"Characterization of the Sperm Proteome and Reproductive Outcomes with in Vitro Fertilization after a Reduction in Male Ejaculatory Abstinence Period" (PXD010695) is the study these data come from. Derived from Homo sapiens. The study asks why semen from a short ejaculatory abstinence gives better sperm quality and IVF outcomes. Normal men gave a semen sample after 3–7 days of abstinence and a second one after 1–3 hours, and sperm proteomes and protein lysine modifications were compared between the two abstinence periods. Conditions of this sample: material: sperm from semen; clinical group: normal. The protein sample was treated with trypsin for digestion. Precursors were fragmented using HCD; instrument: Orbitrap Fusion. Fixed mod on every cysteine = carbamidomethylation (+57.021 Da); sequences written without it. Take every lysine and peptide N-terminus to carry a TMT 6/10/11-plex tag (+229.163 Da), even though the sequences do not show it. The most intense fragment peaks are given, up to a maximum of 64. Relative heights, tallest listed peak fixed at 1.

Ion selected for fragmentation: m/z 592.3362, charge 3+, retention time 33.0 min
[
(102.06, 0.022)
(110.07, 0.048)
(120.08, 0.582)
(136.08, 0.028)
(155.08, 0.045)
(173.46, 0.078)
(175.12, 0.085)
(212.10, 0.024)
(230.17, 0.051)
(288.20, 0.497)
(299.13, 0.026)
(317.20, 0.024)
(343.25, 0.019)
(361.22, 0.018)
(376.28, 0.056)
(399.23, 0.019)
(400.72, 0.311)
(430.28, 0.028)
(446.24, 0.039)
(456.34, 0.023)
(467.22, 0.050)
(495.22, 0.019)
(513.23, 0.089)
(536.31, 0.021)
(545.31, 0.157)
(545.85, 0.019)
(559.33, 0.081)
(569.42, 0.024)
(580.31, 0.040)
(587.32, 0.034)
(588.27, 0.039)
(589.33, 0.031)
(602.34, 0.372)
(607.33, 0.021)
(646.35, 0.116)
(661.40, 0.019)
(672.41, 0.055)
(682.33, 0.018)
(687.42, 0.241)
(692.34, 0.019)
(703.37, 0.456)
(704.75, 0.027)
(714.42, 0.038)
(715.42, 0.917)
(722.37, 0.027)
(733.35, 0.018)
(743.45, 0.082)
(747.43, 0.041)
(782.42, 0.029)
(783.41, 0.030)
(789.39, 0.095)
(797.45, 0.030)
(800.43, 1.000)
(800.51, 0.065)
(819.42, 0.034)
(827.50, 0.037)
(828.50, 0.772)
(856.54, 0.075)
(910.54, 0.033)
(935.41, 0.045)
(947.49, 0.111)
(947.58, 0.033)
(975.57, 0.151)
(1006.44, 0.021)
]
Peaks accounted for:
ion	m/z
immonium F	120.08
internal PG	155.08
y1	175.12
internal PGG	212.10
intact tag	230.17
y2	288.20
internal PGGS	299.13
b1	317.20
y8^2	400.72
b2	430.28
internal PGGSVD	513.23
b3	545.31
y5	589.33
b4	602.34
y12-NH3^2	607.33
y6	646.35
a5	687.42
y7	703.37
b5	715.42
y8-H2O	782.42
y8-NH3	783.41
y8	800.43
a6	800.51
b6	828.50
y9	947.49
a7	947.58
b7	975.57
Top hit: SIN[Deamidated]GILFPGGSVDLR
Certainty: 99%
Other possibilities: none
Modified residues: deamidation on N3
Elemental formula: C77[13C]4H132N19[15N]O24
Mass error: +2.2 ppm
Share of listed intensity explained: 82%
Bond coverage: 12 of 14
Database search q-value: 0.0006
From protein: Gamma-glutamyl hydrolase (GGH, Q92820)
Location: 89-103
Residues the ladder does not order: S11-D13